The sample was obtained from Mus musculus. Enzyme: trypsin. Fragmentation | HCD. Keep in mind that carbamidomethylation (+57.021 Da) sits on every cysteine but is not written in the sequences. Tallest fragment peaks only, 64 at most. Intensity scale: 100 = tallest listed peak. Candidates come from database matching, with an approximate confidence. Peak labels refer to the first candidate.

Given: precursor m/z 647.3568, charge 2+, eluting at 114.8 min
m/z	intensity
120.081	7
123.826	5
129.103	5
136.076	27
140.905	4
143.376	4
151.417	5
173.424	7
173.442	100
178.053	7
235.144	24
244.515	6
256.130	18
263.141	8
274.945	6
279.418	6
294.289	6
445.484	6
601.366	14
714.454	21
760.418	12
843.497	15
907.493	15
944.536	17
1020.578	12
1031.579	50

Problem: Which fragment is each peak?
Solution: 136.08: imm(Y); 235.14: a2; 263.14: b2; 601.37: y5; 714.45: y6; 843.50: y7; 944.54: y8; 1031.58: y9

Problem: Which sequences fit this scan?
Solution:
1. VYSTELAELIR, confident, 99%